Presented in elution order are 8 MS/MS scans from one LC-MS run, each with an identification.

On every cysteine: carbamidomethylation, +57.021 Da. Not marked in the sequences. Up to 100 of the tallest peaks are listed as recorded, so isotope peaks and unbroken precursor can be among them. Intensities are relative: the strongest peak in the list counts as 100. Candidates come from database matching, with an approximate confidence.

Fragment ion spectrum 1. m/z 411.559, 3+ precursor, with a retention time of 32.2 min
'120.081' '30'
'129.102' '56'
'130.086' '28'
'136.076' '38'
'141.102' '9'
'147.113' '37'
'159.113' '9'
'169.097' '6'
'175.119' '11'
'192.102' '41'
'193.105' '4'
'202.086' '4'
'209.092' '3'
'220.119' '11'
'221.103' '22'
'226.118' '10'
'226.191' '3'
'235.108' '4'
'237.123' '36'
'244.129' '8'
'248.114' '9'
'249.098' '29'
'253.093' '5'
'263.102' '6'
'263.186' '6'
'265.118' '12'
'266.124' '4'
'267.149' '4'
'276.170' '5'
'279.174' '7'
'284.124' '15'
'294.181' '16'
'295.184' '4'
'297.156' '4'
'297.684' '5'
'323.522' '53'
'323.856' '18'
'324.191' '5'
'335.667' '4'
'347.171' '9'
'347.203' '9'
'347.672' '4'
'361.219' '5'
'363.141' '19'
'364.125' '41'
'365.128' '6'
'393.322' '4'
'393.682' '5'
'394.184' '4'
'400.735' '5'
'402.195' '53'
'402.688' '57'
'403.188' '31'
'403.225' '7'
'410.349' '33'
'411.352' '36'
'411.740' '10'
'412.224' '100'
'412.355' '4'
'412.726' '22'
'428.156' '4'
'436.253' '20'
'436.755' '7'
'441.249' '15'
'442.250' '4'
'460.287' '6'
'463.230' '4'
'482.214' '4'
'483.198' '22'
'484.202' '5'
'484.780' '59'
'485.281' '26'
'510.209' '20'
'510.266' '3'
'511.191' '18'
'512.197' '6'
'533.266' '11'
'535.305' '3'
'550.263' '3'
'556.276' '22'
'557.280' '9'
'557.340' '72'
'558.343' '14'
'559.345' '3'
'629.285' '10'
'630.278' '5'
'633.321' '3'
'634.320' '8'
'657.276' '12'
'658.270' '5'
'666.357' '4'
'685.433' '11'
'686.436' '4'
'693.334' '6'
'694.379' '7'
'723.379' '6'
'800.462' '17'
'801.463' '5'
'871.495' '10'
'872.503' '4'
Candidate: YTPADKPLATR (prob. 99%)
Peak assignments:
136.076 Imm-Y
175.119 y1
237.123 a2
265.118 b2
266.124 b2 isotope
276.170 y2
279.174 y5²⁺
284.124 int(PAD)
323.522 y9³⁺
323.856 y9³⁺ isotope
324.191 y9³⁺ 2nd isotope
347.203 y3
400.735 y7²⁺
436.253 y8²⁺
436.755 y8²⁺ isotope
460.287 y4
484.780 y9²⁺
485.281 y9²⁺ isotope
535.305 y10²⁺
557.340 y5
558.343 y5 isotope
559.345 y5 2nd isotope
685.433 y6
686.436 y6 isotope
800.462 y7
801.463 y7 isotope
871.495 y8
872.503 y8 isotope

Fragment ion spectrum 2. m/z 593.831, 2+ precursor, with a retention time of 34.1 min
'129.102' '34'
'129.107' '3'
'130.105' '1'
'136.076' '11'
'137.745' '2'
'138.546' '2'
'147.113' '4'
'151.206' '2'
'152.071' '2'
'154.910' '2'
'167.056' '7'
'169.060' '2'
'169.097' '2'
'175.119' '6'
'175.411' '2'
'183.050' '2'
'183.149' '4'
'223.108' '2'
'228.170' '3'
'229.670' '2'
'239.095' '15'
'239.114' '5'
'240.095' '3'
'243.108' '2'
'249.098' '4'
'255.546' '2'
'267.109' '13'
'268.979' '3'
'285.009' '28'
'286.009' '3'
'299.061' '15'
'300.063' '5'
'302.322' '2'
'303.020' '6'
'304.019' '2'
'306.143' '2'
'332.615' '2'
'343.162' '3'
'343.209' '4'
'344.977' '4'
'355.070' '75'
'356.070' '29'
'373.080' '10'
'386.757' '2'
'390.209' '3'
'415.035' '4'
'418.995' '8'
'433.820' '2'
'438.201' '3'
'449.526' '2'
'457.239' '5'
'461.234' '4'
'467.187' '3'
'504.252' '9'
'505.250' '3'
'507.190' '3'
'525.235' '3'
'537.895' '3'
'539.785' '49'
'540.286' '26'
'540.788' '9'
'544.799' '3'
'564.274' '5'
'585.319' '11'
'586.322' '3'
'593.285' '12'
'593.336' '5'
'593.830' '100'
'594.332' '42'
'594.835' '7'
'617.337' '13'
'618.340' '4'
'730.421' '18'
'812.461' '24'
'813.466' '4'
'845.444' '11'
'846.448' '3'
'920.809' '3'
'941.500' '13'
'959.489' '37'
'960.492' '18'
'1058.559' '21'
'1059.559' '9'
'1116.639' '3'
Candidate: KVNDILNQSR (prob. 99%)
Peak assignments:
175.119 y1
228.170 b2
343.162 int(NDI)
390.209 y3
457.239 b4
504.252 y4
585.319 prec-NH3²⁺
593.830 prec²⁺
594.332 prec²⁺ isotope
594.835 prec²⁺ 2nd isotope
617.337 y5
618.340 y5 isotope
730.421 y6
845.444 y7
846.448 y7 isotope
959.489 y8
960.492 y8 isotope
1058.559 y9
1059.559 y9 isotope

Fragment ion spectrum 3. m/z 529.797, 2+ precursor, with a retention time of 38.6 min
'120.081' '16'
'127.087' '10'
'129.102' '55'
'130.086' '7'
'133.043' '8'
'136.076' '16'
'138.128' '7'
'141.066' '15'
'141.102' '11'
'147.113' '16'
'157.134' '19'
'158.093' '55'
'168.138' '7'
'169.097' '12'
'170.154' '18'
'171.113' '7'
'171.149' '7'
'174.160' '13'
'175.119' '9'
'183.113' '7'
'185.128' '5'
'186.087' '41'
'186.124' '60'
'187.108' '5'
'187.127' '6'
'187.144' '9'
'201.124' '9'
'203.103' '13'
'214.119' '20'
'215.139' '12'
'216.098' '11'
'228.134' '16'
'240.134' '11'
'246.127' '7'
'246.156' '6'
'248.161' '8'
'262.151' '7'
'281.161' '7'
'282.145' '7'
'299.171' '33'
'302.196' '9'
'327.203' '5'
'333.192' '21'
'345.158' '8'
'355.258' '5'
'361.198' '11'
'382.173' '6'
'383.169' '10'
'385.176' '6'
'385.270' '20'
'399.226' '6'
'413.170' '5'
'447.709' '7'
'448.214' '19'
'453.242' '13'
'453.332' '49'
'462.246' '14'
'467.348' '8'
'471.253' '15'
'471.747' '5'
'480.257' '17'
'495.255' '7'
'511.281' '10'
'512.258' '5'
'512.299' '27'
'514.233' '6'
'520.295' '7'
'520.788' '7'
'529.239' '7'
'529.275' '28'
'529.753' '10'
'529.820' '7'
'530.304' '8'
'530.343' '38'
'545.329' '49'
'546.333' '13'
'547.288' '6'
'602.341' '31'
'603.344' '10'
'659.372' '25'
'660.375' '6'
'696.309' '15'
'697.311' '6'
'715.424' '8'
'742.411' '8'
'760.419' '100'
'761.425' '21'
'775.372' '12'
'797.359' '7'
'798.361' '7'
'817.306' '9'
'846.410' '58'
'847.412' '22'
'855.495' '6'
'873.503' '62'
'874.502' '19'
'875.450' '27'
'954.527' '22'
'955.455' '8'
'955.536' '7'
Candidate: NALTNPSLTK (prob. 99%)
Peak assignments:
129.102 y1-H2O
130.086 y1-NH3
147.113 y1
158.093 a2
186.087 b2
248.161 y2
281.161 b3-H2O
282.145 b3-NH3
299.171 b3
399.226 int(PSLT)
520.788 prec-H2O²⁺
545.329 y5
546.333 y5 isotope
659.372 y6
660.375 y6 isotope
742.411 y7-H2O
760.419 y7
761.425 y7 isotope
855.495 y8-H2O
873.503 y8
874.502 y8 isotope

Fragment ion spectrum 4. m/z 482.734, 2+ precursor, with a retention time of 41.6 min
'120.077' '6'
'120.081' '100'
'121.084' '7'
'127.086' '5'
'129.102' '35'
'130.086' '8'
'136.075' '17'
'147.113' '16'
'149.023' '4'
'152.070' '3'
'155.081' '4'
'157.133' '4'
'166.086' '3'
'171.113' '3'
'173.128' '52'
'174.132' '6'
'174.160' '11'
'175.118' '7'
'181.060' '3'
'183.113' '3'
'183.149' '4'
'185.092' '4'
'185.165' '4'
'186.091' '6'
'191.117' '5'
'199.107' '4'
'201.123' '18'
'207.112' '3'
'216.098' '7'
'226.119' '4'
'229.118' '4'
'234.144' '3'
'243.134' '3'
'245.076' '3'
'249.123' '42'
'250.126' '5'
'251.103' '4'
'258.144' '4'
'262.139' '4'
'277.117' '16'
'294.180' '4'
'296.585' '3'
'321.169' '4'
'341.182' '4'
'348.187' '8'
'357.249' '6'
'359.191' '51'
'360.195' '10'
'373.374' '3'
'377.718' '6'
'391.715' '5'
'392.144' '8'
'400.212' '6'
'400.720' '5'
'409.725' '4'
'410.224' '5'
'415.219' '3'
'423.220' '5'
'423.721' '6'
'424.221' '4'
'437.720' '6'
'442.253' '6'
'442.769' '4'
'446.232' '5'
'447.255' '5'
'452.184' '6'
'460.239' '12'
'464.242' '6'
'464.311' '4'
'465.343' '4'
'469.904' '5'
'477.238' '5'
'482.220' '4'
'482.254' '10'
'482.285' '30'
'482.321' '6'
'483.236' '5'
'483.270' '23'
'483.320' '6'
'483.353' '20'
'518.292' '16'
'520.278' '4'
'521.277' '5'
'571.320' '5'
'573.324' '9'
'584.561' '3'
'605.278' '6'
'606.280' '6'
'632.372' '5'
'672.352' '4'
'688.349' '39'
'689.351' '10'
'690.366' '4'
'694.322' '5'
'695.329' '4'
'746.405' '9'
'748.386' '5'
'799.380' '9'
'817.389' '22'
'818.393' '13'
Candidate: FEDLTPDK (prob. 99%)
Peak assignments:
120.081 Imm-F
121.084 Imm-F isotope
129.102 y1-H2O
130.086 y1-NH3
147.113 y1
171.113 int(TP-CO)
199.107 int(TP)
201.123 int(DL-CO)
229.118 int(DL)
245.076 int(ED)
249.123 a2
250.126 a2 isotope
262.139 y2
277.117 b2
341.182 y3-H2O
359.191 y3
360.195 y3 isotope
392.144 b3
460.239 y4
573.324 y5
688.349 y6
689.351 y6 isotope
799.380 y7-H2O
817.389 y7
818.393 y7 isotope

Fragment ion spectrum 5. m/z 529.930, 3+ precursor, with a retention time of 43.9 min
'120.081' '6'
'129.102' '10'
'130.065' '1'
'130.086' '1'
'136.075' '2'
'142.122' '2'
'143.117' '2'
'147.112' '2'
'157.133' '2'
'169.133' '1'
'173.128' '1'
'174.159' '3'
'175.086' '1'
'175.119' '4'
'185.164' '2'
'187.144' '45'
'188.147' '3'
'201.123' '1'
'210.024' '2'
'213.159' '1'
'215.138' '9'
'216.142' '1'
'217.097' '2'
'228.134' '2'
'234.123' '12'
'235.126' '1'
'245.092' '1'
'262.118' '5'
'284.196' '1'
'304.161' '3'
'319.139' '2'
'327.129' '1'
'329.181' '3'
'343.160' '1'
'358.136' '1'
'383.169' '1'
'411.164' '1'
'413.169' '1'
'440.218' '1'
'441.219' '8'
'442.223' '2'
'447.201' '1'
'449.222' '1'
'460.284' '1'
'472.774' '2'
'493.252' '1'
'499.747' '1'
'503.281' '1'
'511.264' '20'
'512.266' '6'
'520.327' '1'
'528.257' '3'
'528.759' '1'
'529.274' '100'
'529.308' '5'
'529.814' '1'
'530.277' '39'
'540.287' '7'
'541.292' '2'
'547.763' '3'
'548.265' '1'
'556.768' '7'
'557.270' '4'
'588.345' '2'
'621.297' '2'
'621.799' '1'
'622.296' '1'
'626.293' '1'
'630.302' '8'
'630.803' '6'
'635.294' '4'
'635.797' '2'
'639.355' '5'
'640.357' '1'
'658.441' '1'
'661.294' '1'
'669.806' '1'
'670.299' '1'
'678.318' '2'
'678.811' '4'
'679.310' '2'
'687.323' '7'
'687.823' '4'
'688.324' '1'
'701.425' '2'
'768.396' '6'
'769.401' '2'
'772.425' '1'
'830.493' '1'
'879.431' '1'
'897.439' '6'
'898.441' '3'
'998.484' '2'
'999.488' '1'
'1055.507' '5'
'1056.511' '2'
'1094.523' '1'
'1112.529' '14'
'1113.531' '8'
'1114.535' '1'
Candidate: TINFGGTEEVVHER (prob. 99%)
Peak assignments:
120.081 Imm-F
175.119 y1
187.144 a2
188.147 a2 isotope
215.138 b2
216.142 b2 isotope
228.134 int(IN)
234.123 int(NF-CO)
235.126 int(NF-CO) isotope
262.118 int(NF)
304.161 y2
319.139 int(NFG)
329.181 b3
440.218 y7-H2O²⁺
441.219 y3
442.223 y3 isotope
449.222 y7²⁺
499.747 y8²⁺
528.257 y9²⁺
528.759 y9²⁺ isotope
540.287 y4
541.292 y4 isotope
547.763 y10-H2O²⁺
548.265 y10-H2O²⁺ isotope
556.768 y10²⁺
557.270 y10²⁺ isotope
621.297 y11-H2O²⁺
621.799 y11-H2O²⁺ isotope
622.296 y11-H2O²⁺ 2nd isotope
630.302 y11²⁺
630.803 y11²⁺ isotope
639.355 y5
640.357 y5 isotope
678.318 y12-H2O²⁺
678.811 y12-NH3²⁺
679.310 y12-NH3²⁺ isotope
687.323 y12²⁺
687.823 y12²⁺ isotope
688.324 y12²⁺ 2nd isotope
768.396 y6
769.401 y6 isotope
879.431 y7-H2O
897.439 y7
898.441 y7 isotope
998.484 y8
999.488 y8 isotope
1055.507 y9
1056.511 y9 isotope
1094.523 y10-H2O
1112.529 y10
1113.531 y10 isotope
1114.535 y10 2nd isotope

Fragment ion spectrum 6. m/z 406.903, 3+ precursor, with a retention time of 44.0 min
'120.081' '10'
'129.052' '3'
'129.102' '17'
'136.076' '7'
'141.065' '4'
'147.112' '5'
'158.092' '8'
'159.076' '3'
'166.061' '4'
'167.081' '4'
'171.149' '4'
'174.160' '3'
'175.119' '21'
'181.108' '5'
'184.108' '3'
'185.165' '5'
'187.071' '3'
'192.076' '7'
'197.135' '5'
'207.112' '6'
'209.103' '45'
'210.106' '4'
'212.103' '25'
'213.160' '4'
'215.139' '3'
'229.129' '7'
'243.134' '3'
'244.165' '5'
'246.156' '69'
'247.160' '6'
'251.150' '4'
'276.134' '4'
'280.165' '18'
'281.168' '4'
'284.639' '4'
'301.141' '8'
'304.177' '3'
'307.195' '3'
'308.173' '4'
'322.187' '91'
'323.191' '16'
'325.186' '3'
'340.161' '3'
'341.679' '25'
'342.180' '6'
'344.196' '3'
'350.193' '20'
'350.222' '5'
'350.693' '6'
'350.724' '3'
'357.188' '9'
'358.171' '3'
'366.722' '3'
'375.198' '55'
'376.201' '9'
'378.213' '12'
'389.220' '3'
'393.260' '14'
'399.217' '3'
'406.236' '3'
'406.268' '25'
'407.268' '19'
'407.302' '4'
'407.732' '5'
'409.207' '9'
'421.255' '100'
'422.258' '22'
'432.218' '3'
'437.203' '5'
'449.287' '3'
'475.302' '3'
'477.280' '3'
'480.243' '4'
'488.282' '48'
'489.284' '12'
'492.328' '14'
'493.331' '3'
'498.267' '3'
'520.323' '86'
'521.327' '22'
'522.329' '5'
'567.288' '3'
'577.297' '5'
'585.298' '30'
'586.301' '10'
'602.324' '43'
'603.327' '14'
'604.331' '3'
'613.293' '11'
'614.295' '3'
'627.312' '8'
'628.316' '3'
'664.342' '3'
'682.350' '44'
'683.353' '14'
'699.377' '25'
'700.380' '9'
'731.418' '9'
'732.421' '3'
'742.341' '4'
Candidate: AHLVVPNLEAR (prob. 99%)
Peak assignments:
158.092 y1-NH3
175.119 y1
181.108 a2
184.108 int(PN-CO)
185.165 int(LV-CO)
209.103 b2
210.106 b2 isotope
212.103 int(PN)
213.160 int(LV)
215.139 int(LE-CO)
229.129 y2-NH3
243.134 int(LE)
246.156 y2
247.160 y2 isotope
251.150 int(HL)
304.177 b3-H2O
322.187 b3
323.191 b3 isotope
325.186 int(PNL)
341.679 y6-NH3²⁺
342.180 y6-NH3²⁺ isotope
350.193 y6²⁺
350.693 y6²⁺ isotope
357.188 y3-H2O
358.171 y3-NH3
375.198 y3
376.201 y3 isotope
393.260 a4
421.255 b4
422.258 b4 isotope
449.287 int(HLVV)
488.282 y4
489.284 y4 isotope
492.328 a5
493.331 a5 isotope
520.323 b5
521.327 b5 isotope
522.329 b5 2nd isotope
585.298 y5-NH3
586.301 y5-NH3 isotope
602.324 y5
603.327 y5 isotope
604.331 y5 2nd isotope
682.350 y6-NH3
683.353 y6-NH3 isotope
699.377 y6
700.380 y6 isotope
731.418 b7
732.421 b7 isotope

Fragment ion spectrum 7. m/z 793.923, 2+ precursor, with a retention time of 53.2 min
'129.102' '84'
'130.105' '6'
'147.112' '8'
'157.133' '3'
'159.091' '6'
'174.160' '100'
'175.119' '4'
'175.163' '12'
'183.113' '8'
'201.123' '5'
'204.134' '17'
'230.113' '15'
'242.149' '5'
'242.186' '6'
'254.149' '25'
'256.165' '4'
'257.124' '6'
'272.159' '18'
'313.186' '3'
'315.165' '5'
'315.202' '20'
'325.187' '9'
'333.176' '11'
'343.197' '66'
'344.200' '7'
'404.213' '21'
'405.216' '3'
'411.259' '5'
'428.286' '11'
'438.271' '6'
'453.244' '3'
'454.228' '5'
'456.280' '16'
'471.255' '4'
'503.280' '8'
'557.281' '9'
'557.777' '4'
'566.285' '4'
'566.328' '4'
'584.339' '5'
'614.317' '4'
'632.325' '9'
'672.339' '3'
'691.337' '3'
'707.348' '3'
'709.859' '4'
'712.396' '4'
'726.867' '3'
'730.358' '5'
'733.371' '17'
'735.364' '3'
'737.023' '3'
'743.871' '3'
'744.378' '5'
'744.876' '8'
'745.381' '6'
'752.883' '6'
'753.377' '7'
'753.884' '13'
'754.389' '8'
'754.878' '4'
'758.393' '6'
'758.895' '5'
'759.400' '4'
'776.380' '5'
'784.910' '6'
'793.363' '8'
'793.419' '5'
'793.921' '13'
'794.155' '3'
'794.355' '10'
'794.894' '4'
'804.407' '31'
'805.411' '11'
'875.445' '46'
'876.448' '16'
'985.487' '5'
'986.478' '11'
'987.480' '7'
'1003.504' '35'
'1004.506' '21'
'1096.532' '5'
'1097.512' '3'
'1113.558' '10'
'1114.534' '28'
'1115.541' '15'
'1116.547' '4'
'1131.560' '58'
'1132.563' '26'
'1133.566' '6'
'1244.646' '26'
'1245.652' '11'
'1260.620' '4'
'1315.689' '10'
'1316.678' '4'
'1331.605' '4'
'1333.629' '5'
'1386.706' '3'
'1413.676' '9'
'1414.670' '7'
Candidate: LSAAIQQAATEVAEGK (prob. 99%)
Peak assignments:
129.102 y1-H2O
130.105 y1-H2O isotope
147.112 y1
183.113 b2-H2O
201.123 b2
204.134 y2
230.113 int(SAA)
242.149 int(IQ)
254.149 b3-H2O
256.165 int(AAI)
257.124 int(QQ)
272.159 b3
313.186 int(AIQ)
315.165 y3-H2O
315.202 a4
325.187 b4-H2O
333.176 y3
343.197 b4
344.200 b4 isotope
404.213 y4
405.216 y4 isotope
428.286 a5
438.271 b5-H2O
456.280 b5
503.280 y5
557.281 y11-H2O²⁺
557.777 y11-H2O²⁺ isotope
566.285 y11²⁺
566.328 b6-H2O
584.339 b6
614.317 y6-H2O
632.325 y6
712.396 b7
733.371 y7
784.910 prec-H2O²⁺
793.921 prec²⁺
804.407 y8
805.411 y8 isotope
875.445 y9
876.448 y9 isotope
985.487 y10-H2O
986.478 y10-NH3
987.480 y10-NH3 isotope
1003.504 y10
1004.506 y10 isotope
1113.558 y11-H2O
1114.534 y11-NH3
1115.541 y11-NH3 isotope
1116.547 y11-NH3 2nd isotope
1131.560 y11
1132.563 y11 isotope
1133.566 y11 2nd isotope
1244.646 y12
1245.652 y12 isotope
1315.689 y13

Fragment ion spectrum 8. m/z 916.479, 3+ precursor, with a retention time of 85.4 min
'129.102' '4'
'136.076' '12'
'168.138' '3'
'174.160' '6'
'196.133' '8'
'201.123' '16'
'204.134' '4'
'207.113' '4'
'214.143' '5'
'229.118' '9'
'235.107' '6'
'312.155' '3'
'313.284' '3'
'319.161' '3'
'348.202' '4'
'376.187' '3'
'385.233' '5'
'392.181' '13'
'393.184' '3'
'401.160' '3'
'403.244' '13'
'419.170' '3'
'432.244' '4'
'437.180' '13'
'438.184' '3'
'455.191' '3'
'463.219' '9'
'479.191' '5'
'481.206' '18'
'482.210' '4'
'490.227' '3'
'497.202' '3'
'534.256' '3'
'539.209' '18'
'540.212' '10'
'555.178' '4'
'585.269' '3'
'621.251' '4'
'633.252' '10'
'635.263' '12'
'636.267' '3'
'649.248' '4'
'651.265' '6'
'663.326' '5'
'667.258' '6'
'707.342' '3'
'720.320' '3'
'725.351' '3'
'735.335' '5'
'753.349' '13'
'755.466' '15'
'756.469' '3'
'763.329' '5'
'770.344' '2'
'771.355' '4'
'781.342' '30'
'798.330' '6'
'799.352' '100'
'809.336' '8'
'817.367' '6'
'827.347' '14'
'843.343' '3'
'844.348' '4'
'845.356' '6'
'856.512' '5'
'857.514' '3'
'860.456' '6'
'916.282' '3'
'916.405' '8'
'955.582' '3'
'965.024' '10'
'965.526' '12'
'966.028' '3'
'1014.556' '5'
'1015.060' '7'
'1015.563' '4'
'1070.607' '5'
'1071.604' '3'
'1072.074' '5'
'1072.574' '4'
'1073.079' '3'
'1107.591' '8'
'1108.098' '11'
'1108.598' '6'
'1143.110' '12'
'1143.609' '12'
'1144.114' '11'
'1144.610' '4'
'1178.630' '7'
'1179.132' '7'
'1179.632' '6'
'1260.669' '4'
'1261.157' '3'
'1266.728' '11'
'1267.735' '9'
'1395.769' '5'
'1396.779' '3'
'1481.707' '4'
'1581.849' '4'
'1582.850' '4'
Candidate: DIYAAADVPIHWEPVDVTPLLIDGK (prob. 99%)
Peak assignments:
129.102 y1-H2O
136.076 Imm-Y
201.123 a2
204.134 y2
229.118 b2
312.155 int(DVP)
319.161 y3
348.202 int(PIH)
392.181 b3
393.184 b3 isotope
432.244 y4
463.219 b4
534.256 b5
663.326 int(PIHWE)
720.320 b7
755.466 y7
756.469 y7 isotope
856.512 y8
857.514 y8 isotope
955.582 y9
965.024 y17²⁺
965.526 y17²⁺ isotope
966.028 y17²⁺ 2nd isotope
1014.556 y18²⁺
1015.060 y18²⁺ isotope
1015.563 y18²⁺ 2nd isotope
1070.607 y10
1071.604 y10 isotope
1072.074 y19²⁺
1072.574 y19²⁺ isotope
1073.079 y19²⁺ 2nd isotope
1107.591 y20²⁺
1108.098 y20²⁺ isotope
1108.598 y20²⁺ 2nd isotope
1143.110 y21²⁺
1143.609 y21²⁺ isotope
1144.114 y21²⁺ 2nd isotope
1144.610 y21²⁺ 3rd isotope
1178.630 y22²⁺
1179.132 y22²⁺ isotope
1179.632 y22²⁺ 2nd isotope
1266.728 y12
1267.735 y12 isotope
1395.769 y13
1396.779 y13 isotope
1481.707 b13
1581.849 y14
1582.850 y14 isotope

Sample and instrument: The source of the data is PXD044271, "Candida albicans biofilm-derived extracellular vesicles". The sample is from Candida albicans. Proteomic identification of proteins carried by extracellular vesicles isolated from 48-h biofilms of Candida albicans, used to study the vesicles' roles in caspofungin tolerance, biofilm detachment and proteolytic activity. The deposited run covers vesicles from strain SC5314. Recorded for this sample: strain: SC5314; material: biofilm-derived extracellular vesicles; medium: RPMI 1640 with HEPES; time: 48 h biofilm growth. Enzymatic digestion was performed using trypsin. MS used: Q Exactive HF.